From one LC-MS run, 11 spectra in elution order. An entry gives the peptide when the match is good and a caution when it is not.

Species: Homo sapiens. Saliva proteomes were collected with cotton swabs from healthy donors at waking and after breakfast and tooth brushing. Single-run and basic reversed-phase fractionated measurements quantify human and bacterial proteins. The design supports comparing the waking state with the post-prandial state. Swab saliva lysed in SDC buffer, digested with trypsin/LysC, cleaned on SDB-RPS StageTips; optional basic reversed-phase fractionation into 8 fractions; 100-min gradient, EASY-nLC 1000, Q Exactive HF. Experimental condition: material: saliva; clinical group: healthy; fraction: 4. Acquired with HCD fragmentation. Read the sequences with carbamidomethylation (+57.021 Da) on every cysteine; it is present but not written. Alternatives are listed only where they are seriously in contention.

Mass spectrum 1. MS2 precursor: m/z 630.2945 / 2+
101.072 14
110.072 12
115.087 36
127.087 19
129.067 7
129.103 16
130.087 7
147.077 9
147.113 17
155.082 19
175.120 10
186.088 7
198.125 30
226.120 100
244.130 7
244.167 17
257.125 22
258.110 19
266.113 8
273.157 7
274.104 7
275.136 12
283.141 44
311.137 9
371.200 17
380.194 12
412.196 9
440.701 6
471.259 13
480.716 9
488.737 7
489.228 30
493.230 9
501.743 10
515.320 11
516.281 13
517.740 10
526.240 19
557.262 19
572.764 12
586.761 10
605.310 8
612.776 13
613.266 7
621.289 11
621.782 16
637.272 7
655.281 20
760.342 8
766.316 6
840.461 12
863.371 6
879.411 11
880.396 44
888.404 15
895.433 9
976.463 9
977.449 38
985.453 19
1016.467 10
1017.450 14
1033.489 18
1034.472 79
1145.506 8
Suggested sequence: PQGPPQQ(deam)GGHQQ (prob. 99%)
Calculated monoisotopic mass: 1258.5691 Da; Protein match: Salivary acidic proline-rich phosphoprotein 1/2 (PRH1, P02810); Residues the ladder does not order: P1-Q2, P5-Q6
Assigned peaks: [(101.072, "immonium Q"), (110.072, "immonium H"), (127.087, "int(GP-CO)"), (129.067, "y1-H2O"), (147.077, "y1"), (155.082, "int(GP)"), (186.088, "int(QG)"), (198.125, "a2"), (226.120, "b2"), (257.125, "y2-H2O"), (258.110, "y2-NH3"), (266.113, "b3-NH3"), (275.136, "y2"), (283.141, "b3"), (380.194, "b4"), (412.196, "y3"), (440.701, "y8++"), (480.716, "y9-NH3++"), (489.228, "y9++"), (493.230, "b10++"), (517.740, "y10++"), (526.240, "y5"), (557.262, "b11++"), (605.310, "b6"), (621.289, "precursor-H2O++"), (621.782, "precursor-NH3++"), (655.281, "y6"), (766.316, "y7-NH3"), (863.371, "y8-NH3"), (880.396, "y8"), (977.449, "y9"), (985.453, "b10"), (1017.450, "y10-NH3"), (1034.472, "y10"), (1145.506, "y11-NH3")]

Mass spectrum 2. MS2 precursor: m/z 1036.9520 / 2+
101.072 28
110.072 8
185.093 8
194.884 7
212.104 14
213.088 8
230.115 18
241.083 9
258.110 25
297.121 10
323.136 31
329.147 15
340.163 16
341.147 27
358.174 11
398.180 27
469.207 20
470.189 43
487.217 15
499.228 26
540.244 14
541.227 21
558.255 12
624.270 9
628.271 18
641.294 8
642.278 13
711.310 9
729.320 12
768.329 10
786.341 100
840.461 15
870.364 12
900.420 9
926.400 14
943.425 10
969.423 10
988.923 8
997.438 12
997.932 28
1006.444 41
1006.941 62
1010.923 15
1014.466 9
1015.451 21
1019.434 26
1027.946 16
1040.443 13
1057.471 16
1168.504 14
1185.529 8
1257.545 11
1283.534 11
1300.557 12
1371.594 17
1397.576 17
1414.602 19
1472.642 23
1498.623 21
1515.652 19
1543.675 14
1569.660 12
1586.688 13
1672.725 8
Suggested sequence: QTQEATNDQNR(cit)GTETHGQG (prob. 99%)
Calculated monoisotopic mass: 2071.8791 Da; Protein match: Cornulin (CRNN, Q9UBG3); Residues the ladder does not order: Q1-T2, H16-G19
Assigned peaks: [(101.072, "a1"), (110.072, "immonium H"), (212.104, "b2-H2O"), (213.088, "b2-NH3"), (230.115, "b2"), (258.110, "int(QE)"), (329.147, "int(QEA)"), (340.163, "b3-H2O"), (341.147, "b3-NH3"), (358.174, "b3"), (398.180, "y4"), (469.207, "b4-H2O"), (470.189, "b4-NH3"), (487.217, "b4"), (499.228, "y5"), (540.244, "b5-H2O"), (541.227, "b5-NH3"), (558.255, "b5"), (628.271, "y6"), (641.294, "b6-H2O"), (642.278, "b6-NH3"), (711.310, "y7-H2O"), (729.320, "y7"), (768.329, "y8-H2O"), (786.341, "y8"), (870.364, "b8-H2O"), (926.400, "y9-NH3"), (943.425, "y9"), (1027.946, "precursor-H2O++"), (1040.443, "y10-NH3"), (1057.471, "y10"), (1168.504, "y11-NH3"), (1185.529, "y11"), (1283.534, "y12-NH3"), (1300.557, "y12"), (1397.576, "y13-NH3"), (1414.602, "y13"), (1498.623, "y14-NH3"), (1515.652, "y14"), (1569.660, "y15-NH3"), (1586.688, "y15")]

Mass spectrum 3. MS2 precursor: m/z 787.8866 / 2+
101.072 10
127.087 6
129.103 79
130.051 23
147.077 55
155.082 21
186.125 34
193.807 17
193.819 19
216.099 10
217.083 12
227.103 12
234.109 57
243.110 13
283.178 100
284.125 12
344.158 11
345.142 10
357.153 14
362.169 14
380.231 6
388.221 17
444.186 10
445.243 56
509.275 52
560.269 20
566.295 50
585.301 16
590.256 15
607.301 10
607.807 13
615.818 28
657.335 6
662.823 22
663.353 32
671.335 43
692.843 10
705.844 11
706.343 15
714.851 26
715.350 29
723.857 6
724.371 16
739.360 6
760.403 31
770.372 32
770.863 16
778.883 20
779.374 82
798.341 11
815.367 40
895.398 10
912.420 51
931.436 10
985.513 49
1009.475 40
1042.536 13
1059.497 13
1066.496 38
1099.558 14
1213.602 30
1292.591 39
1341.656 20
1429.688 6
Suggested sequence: PGKPEGPPPQGGNQSQ (prob. 99%)
Calculated monoisotopic mass: 1573.7485 Da; Residues the ladder does not order: P9-Q10
Assigned peaks: [(101.072, "immonium Q"), (127.087, "a2"), (130.051, "y1-NH3"), (147.077, "y1"), (155.082, "b2"), (186.125, "int(GK)"), (216.099, "y2-H2O"), (217.083, "y2-NH3"), (227.103, "int(PE)"), (234.109, "y2"), (243.110, "int(NQ)"), (283.178, "b3"), (284.125, "int(PEG)"), (344.158, "y3-H2O"), (345.142, "y3-NH3"), (357.153, "int(QGGN)"), (362.169, "y3"), (380.231, "b4"), (509.275, "b5"), (566.295, "b6"), (590.256, "y6"), (607.301, "b13++"), (607.807, "b13++ iso1"), (662.823, "b14-NH3++"), (663.353, "b7"), (671.335, "b14++"), (705.844, "b15-H2O++"), (706.343, "b15-NH3++"), (714.851, "b15++"), (715.350, "b15++ iso1"), (739.360, "y15++"), (760.403, "b8"), (778.883, "precursor-H2O++"), (779.374, "precursor-NH3++"), (798.341, "y8-NH3"), (815.367, "y8"), (895.398, "y9-NH3"), (912.420, "y9"), (985.513, "b10"), (1009.475, "y10"), (1042.536, "b11"), (1066.496, "y11"), (1099.558, "b12"), (1213.602, "b13"), (1292.591, "y13"), (1341.656, "b14")]

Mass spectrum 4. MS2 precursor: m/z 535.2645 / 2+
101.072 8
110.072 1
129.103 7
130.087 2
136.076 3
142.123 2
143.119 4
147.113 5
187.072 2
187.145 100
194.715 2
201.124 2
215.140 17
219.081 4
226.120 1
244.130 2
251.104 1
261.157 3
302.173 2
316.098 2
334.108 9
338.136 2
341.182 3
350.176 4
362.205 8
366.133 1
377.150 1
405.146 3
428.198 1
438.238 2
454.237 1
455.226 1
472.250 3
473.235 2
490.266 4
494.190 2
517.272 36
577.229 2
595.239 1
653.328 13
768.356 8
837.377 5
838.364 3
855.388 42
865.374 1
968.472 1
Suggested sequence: TLSN(deam)YQTNK (prob. 99%)
Calculated monoisotopic mass: 1068.5088 Da; Protein match: Cystatin-B (CSTB, P04080); Residues the ladder does not order: none
Assigned peaks: [(101.072, "immonium Q"), (129.103, "y1-H2O"), (130.087, "y1-NH3"), (136.076, "immonium Y"), (147.113, "y1"), (187.145, "a2"), (201.124, "int(LS)"), (215.140, "b2"), (244.130, "y2-NH3"), (261.157, "y2"), (302.173, "b3"), (362.205, "y3"), (366.133, "int(SN(deam)Y)"), (428.198, "y7++"), (472.250, "y4-H2O"), (473.235, "y4-NH3"), (490.266, "y4"), (494.190, "int(SN(deam)YQ)"), (653.328, "y5"), (768.356, "y6"), (837.377, "y7-H2O"), (838.364, "y7-NH3"), (855.388, "y7"), (968.472, "y8")]

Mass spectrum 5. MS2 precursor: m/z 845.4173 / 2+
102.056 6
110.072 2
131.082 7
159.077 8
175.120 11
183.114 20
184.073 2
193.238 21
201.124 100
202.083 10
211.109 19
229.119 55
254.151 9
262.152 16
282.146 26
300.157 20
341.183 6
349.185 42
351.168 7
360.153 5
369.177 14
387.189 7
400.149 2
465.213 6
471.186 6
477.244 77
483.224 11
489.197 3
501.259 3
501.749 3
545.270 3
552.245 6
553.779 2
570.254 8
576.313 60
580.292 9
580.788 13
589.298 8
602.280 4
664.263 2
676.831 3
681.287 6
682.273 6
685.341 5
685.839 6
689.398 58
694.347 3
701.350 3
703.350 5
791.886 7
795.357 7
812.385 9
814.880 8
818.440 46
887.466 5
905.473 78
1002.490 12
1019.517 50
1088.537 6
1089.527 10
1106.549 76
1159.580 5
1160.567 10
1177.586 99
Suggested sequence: (ac)-NKEVASNSELVQSSR (prob. 65%) / NK(ac)EVASNSELVQSSR (prob. 20%)
Protein match: Keratin, type I cytoskeletal 16 (KRT16, P08779)
Assigned peaks (best match): [(102.056, "immonium E"), (131.082, "int(AS-CO)"), (159.077, "int(AS)"), (175.120, "y1"), (184.073, "int(SN-H2O)"), (201.124, "int(EV-CO)"), (202.083, "int(SN)"), (211.109, "int(EV-H2O)"), (229.119, "int(EV)"), (262.152, "y2"), (282.146, "int(EVA-H2O)"), (300.157, "int(EVA)"), (349.185, "y3"), (360.153, "int(ASNS)"), (387.189, "int(EVAS)"), (477.244, "y4"), (501.259, "y9-H2O++"), (501.749, "y9-NH3++"), (545.270, "y10-NH3++"), (553.779, "y10++"), (576.313, "y5"), (580.292, "y11-H2O++"), (580.788, "y11-NH3++"), (589.298, "y11++"), (689.398, "y6"), (694.347, "y13-H2O++"), (703.350, "y13++"), (818.440, "y7"), (887.466, "y8-H2O"), (905.473, "y8"), (1002.490, "y9-NH3"), (1019.517, "y9"), (1088.537, "y10-H2O"), (1089.527, "y10-NH3"), (1106.549, "y10"), (1159.580, "y11-H2O"), (1160.567, "y11-NH3"), (1177.586, "y11")]

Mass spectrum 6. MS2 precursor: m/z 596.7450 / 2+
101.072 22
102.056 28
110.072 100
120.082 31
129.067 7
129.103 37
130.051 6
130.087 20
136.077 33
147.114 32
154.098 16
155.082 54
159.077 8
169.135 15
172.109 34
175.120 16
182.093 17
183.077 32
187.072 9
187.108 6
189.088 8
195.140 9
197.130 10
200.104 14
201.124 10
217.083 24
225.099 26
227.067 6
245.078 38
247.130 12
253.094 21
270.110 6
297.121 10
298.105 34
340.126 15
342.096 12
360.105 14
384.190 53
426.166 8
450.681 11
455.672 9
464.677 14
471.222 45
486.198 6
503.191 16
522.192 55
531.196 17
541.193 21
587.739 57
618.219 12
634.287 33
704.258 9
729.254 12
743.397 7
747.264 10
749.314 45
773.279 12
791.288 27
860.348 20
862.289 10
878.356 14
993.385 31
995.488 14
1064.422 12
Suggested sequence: QADEDYSHDL (prob. 99%)
Calculated monoisotopic mass: 1191.4680 Da; Protein match: Kallikrein-1 (KLK1, P06870); Residues the ladder does not order: none
Assigned peaks: [(101.072, "a1"), (102.056, "immonium E"), (110.072, "immonium H"), (136.077, "immonium Y"), (159.077, "int(AD-CO)"), (172.109, "a2"), (182.093, "b2-H2O"), (183.077, "b2-NH3"), (187.072, "int(AD)"), (200.104, "b2"), (217.083, "int(DE-CO)"), (225.099, "int(SH)"), (227.067, "int(DE-H2O)"), (245.078, "int(DE)"), (247.130, "y2"), (253.094, "int(HD)"), (297.121, "b3-H2O"), (298.105, "b3-NH3"), (340.126, "int(SHD)"), (342.096, "int(DED-H2O)"), (360.105, "int(DED)"), (384.190, "y3"), (426.166, "b4-H2O"), (464.677, "b8-H2O++"), (471.222, "y4"), (503.191, "int(DYSH)"), (522.192, "b9-H2O++"), (531.196, "b9++"), (541.193, "b5-H2O"), (587.739, "precursor-H2O++"), (634.287, "y5"), (704.258, "b6-H2O"), (749.314, "y6"), (791.288, "b7-H2O"), (860.348, "y7-H2O"), (878.356, "y7"), (993.385, "y8"), (1064.422, "y9")]

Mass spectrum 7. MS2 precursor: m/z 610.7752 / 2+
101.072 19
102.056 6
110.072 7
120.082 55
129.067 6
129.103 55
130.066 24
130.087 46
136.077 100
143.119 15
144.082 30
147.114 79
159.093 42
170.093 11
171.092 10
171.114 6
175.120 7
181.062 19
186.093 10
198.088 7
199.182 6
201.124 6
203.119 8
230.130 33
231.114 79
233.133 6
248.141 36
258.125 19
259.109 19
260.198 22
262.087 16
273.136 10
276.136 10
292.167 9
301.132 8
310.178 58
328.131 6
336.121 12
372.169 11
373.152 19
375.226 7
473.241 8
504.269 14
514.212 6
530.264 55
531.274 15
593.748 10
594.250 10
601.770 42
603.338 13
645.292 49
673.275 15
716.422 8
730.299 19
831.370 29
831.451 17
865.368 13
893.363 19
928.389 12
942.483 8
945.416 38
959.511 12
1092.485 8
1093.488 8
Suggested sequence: QFNWDGYYK (prob. 99%)
Calculated monoisotopic mass: 1219.5298 Da; Protein match: Uridylate-specific endoribonuclease (ENDOU, P21128); Residues the ladder does not order: none
Assigned peaks: [(101.072, "a1"), (120.082, "immonium F"), (129.103, "y1-H2O"), (130.087, "y1-NH3"), (136.077, "immonium Y"), (147.114, "y1"), (159.093, "immonium W"), (248.141, "a2"), (258.125, "b2-H2O"), (259.109, "b2-NH3"), (273.136, "int(NW-CO)"), (276.136, "b2"), (292.167, "y2-H2O"), (301.132, "int(NW)"), (310.178, "y2"), (336.121, "int(DGY)"), (372.169, "b3-H2O"), (373.152, "b3-NH3"), (473.241, "y3"), (530.264, "y4"), (601.770, "precursor-H2O++"), (645.292, "y5"), (673.275, "b5-H2O"), (730.299, "b6-H2O"), (831.370, "y6"), (893.363, "b7-H2O"), (928.389, "y7-NH3"), (945.416, "y7"), (1092.485, "y8"), (1093.488, "y8 iso1")]

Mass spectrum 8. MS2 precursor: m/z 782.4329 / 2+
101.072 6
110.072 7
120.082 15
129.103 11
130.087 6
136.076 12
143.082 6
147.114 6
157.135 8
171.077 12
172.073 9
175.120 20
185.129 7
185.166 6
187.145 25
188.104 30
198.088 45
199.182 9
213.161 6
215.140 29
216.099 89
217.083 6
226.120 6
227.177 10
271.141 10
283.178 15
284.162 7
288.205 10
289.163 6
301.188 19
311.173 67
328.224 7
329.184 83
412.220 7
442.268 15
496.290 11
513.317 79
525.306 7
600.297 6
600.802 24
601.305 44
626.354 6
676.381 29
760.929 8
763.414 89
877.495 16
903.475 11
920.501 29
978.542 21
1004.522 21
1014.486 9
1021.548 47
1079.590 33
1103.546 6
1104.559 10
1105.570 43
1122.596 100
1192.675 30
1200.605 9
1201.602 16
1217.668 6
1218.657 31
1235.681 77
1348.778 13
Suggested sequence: NTILTTR(cit)SYPQLR (prob. 99%)
Calculated monoisotopic mass: 1562.8417 Da; Protein match: Annexin A1 (ANXA1, P04083); Residues the ladder does not order: N1-T2, P10-Q11
Assigned peaks: [(101.072, "immonium Q"), (136.076, "immonium Y"), (175.120, "y1"), (187.145, "int(TI-CO)"), (188.104, "a2"), (198.088, "b2-H2O"), (199.182, "int(IL-CO)"), (215.140, "int(TI)"), (216.099, "b2"), (226.120, "int(PQ)"), (227.177, "int(IL)"), (288.205, "y2"), (301.188, "a3"), (311.173, "b3-H2O"), (328.224, "int(TIL)"), (329.184, "b3"), (442.268, "b4"), (496.290, "y4-NH3"), (513.317, "y4"), (525.306, "b5-H2O"), (626.354, "b6-H2O"), (676.381, "y5"), (763.414, "y6"), (903.475, "y7-NH3"), (920.501, "y7"), (1004.522, "y8-NH3"), (1021.548, "y8"), (1105.570, "y9-NH3"), (1122.596, "y9"), (1217.668, "y10-H2O"), (1218.657, "y10-NH3"), (1235.681, "y10")]

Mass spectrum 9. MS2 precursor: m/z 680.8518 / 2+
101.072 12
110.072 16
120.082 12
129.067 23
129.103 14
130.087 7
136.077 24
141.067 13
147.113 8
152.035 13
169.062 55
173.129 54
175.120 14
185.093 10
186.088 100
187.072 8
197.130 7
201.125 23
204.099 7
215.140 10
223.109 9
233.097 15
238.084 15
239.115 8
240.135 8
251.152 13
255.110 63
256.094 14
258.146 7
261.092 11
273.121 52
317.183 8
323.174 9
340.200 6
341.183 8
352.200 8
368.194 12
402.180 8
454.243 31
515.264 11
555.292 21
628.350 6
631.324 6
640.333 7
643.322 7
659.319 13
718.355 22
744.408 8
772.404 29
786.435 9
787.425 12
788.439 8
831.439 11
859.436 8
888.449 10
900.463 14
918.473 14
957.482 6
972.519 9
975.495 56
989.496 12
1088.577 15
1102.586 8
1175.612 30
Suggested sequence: GQSLGSLYTHLQG (prob. 99%)
Calculated monoisotopic mass: 1359.6783 Da; Protein match: Envoplakin (EVPL, Q92817); Residues the ladder does not order: G1-Q2, Q12-G13
Assigned peaks: [(101.072, "immonium Q"), (110.072, "immonium H"), (136.077, "immonium Y"), (169.062, "b2-NH3"), (173.129, "int(SL-CO)"), (186.088, "b2"), (187.072, "y2-NH3"), (201.125, "int(SL)"), (204.099, "y2"), (239.115, "int(TH)"), (240.135, "int(SLG-H2O)"), (251.152, "int(HL)"), (255.110, "b3-H2O"), (256.094, "b3-NH3"), (258.146, "int(SLG)"), (273.121, "b3"), (317.183, "y3"), (352.200, "int(THL)"), (368.194, "b4-H2O"), (402.180, "int(YTH)"), (454.243, "y4"), (515.264, "int(LYTH)"), (555.292, "y5"), (718.355, "y6"), (831.439, "y7"), (900.463, "y8-H2O"), (918.473, "y8"), (957.482, "y9-H2O"), (975.495, "y9"), (1088.577, "y10"), (1175.612, "y11")]

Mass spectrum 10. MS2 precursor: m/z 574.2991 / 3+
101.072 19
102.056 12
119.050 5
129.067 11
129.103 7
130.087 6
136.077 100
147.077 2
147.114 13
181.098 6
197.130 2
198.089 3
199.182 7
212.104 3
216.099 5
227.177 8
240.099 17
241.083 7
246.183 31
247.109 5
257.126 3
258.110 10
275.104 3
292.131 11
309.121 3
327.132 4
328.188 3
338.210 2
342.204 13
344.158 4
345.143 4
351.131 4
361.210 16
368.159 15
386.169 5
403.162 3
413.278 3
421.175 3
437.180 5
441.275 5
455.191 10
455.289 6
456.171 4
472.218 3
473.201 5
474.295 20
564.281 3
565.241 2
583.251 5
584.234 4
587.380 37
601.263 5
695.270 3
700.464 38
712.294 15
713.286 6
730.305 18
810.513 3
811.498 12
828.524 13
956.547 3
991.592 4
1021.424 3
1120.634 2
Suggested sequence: EQQSQEYQILLDVK (prob. 99%)
Calculated monoisotopic mass: 1719.8679 Da; Protein match: Keratin, type I cytoskeletal 16 (KRT16, P08779); Residues the ladder does not order: E1-Q2
Assigned peaks: [(101.072, "immonium Q"), (102.056, "a1"), (129.103, "y1-H2O"), (130.087, "y1-NH3"), (136.077, "immonium Y"), (147.114, "y1"), (198.089, "int(QS-H2O)"), (199.182, "int(IL-CO)"), (216.099, "int(QS)"), (227.177, "int(IL)"), (240.099, "b2-H2O"), (241.083, "b2-NH3"), (246.183, "y2"), (257.126, "int(QQ)"), (258.110, "b2"), (292.131, "int(YQ)"), (327.132, "int(SQE-H2O)"), (328.188, "int(LDV)"), (342.204, "int(LLD)"), (344.158, "int(QQS)"), (345.143, "int(SQE)"), (361.210, "y3"), (368.159, "b3-H2O"), (386.169, "b3"), (403.162, "int(QEY-H2O)"), (421.175, "int(QEY)"), (441.275, "int(LLDV)"), (455.191, "b4-H2O"), (455.289, "int(ILLD)"), (456.171, "b4-NH3"), (472.218, "int(QQSQ)"), (473.201, "b4"), (474.295, "y4"), (583.251, "b5-H2O"), (584.234, "b5-NH3"), (587.380, "y5"), (601.263, "b5"), (700.464, "y6"), (712.294, "b6-H2O"), (730.305, "b6"), (810.513, "y7-H2O"), (811.498, "y7-NH3"), (828.524, "y7"), (991.592, "y8"), (1021.424, "b8"), (1120.634, "y9")]

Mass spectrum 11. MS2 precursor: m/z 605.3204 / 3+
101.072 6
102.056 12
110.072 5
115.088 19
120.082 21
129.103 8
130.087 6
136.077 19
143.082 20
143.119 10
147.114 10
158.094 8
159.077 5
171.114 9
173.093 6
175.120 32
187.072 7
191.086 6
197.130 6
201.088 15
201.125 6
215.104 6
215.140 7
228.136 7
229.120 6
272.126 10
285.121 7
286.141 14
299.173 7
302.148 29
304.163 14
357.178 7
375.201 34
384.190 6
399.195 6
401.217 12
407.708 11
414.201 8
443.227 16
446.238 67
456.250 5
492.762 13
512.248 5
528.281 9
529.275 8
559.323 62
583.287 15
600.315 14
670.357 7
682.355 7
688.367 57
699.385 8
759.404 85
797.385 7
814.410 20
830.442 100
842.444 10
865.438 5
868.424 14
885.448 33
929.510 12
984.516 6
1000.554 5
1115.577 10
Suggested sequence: SGRVQ(deam)AVDAVAAELAAER (prob. 85%) / SGR(cit)VQAVDAVAAELAAER (prob. 10%)
Calculated monoisotopic mass: 1812.9330 Da; Protein match: Spectrin beta chain, non-erythrocytic 2 (SPTBN2, O15020); Residues the ladder does not order: S1-Q5
Assigned peaks (best match): [(102.056, "immonium E"), (115.088, "int(AA-CO)"), (143.082, "int(AA)"), (143.119, "int(AV-CO)"), (158.094, "y1-NH3"), (159.077, "int(DA-CO)"), (171.114, "int(AV)"), (173.093, "int(Q(deam)A-CO)"), (175.120, "y1"), (187.072, "int(DA)"), (201.088, "int(Q(deam)A)"), (201.125, "int(VQ(deam)-CO)"), (215.104, "int(VD)"), (229.120, "int(VQ(deam))"), (272.126, "int(AAE)"), (286.141, "int(AVD)"), (304.163, "y2"), (357.178, "int(AVDA)"), (375.201, "y3"), (399.195, "b8-NH3++"), (407.708, "b8++"), (443.227, "b9++"), (446.238, "y4"), (456.250, "y9-H2O++"), (492.762, "b10++"), (512.248, "b5-NH3"), (528.281, "b11++"), (529.275, "b5"), (559.323, "y5"), (583.287, "b6-NH3"), (600.315, "b6"), (670.357, "y6-H2O"), (682.355, "b7-NH3"), (688.367, "y6"), (699.385, "b7"), (759.404, "y7"), (797.385, "b8-NH3"), (814.410, "b8"), (830.442, "y8"), (868.424, "b9-NH3"), (885.448, "b9"), (929.510, "y9"), (984.516, "b10"), (1000.554, "y10"), (1115.577, "y11")]